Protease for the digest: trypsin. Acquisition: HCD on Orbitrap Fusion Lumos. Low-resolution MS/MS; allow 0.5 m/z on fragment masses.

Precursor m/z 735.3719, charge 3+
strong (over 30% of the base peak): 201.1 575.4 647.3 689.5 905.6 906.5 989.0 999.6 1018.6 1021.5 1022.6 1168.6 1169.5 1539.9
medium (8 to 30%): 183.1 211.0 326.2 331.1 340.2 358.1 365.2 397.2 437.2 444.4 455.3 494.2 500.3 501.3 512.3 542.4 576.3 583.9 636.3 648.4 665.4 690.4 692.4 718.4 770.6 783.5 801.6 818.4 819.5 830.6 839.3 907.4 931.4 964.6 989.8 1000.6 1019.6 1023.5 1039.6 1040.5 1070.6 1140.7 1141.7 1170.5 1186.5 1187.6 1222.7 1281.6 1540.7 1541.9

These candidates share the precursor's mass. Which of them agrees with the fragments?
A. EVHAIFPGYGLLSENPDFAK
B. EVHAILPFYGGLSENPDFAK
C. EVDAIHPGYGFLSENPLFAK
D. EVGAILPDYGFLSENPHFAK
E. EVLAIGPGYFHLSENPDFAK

EVDAIHPGYGFLSENPLFAK, choice C.

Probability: 99%
What each peak is:
y8 905.6
y5 575.4
b11-18 1168.6
a2 201.1
b11-18 M+1 1169.5
y18(2+) 989.0
y6 689.5
y8 M+1 906.5
b6-18 647.3
y14 1539.9
y9 1018.6
y7 818.4
y3(2+) 183.1
y3 365.2
y14 M+1 1540.7
b11 1186.5
y5 M+1 576.3
y6 M+1 690.4
b6-18 M+1 648.4
y9 M+1 1019.6
a5 500.3
b4-18 397.2
b9-18 964.6
y11 1222.7
b10 1039.6
b11 M+1 1187.6
b6 665.4
b3-18 326.2
y14(2+) 770.6
y15(2+) 839.3
b12-18 1281.6
y17(2+) 931.4